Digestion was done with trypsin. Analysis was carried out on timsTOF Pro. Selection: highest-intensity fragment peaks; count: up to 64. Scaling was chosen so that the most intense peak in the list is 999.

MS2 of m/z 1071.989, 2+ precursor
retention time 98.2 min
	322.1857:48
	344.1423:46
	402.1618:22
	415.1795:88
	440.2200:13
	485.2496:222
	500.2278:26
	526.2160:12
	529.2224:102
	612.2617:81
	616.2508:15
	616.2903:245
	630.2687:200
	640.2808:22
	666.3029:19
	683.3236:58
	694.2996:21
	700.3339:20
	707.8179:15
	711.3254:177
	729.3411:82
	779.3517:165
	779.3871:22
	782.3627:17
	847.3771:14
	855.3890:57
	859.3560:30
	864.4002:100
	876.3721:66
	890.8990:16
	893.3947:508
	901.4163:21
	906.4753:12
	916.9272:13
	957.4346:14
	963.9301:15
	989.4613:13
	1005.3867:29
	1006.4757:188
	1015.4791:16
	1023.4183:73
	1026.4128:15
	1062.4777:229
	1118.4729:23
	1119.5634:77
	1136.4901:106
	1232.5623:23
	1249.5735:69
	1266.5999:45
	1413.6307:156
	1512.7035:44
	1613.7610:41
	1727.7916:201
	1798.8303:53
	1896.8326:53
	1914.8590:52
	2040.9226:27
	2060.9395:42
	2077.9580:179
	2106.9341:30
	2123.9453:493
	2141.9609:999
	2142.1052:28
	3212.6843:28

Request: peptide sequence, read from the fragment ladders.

The precursor ion at m/z 1071.989 carries charge 2+, so its neutral mass is 2141.963 Da.

y ladder as read from the C-terminus, with water plus a proton (19.018) as the base:
y2 322.1857: +303.1679 = a gap that fits F + R (order open)
y3 485.2496: +163.0639 = Y
y4 616.2903: +131.0407 = M
y5 779.3517: +163.0614 = Y
y6 893.3947: +114.0430 = N
y7 1006.4757: +113.0810 = L/I
y8 1119.5634: +113.0877 = L/I
y9 1266.5999: +147.0365 = M(+15.99)
y10 1413.6307: +147.0308 = M(+15.99)
y11 1512.7035: +99.0728 = V
y12 1613.7610: +101.0575 = T
y(n) 1914.8590: +301.0980 = a gap that fits D + W (order open)
Gap from the last y ion to MH+: 228.11 = a gap that fits D + L/I, or E + V, or M + P (order open)

In the b series, reading runs from the N-terminus and begins at a proton (1.007):
b(n) 344.1423: +343.1350 = a gap, not read here
b(n) 415.1795: +71.0372 = A

Between the cleavages of b 344.1423 and y 1914.8590, by the precursor mass: 115.02 = D
Between the cleavages of b 415.1795 and y 1613.7610, by the precursor mass: 115.04 = D

Reading, N- to C-terminus: [gap 228.11]DADTVM[+15.9949]M[+15.9949]LLNYMY[gap 303.1679] (unresolved stretches are given as masses). L stands for leucine or isoleucine, which have the same mass.

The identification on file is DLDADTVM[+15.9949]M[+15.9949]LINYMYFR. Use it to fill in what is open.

Gap 228.11 -> DL (228.111)
Gap 303.1679 -> FR (303.170)
Its calculated mass is 2141.947 Da, and the precursor gives 2141.963.

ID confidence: 90%
Assigned peaks: 322.1857 is y2, 485.2496 is y3, 616.2903 is y4, 779.3517 is y5, 893.3947 is y6, 1006.4757 is y7, 1119.5634 is y8, 1266.5999 is y9, 1413.6307 is y10, 1512.7035 is y11, 1613.7610 is y12, 1914.8590 is y15, 344.1423 is b3, 415.1795 is b4, 876.3721 is y6-NH3, 989.4613 is y7-NH3, 1249.5735 is y9-NH3, 1896.8326 is y15-H2O, 859.3560 is b8-H2O, 1232.5623 is b11-H2O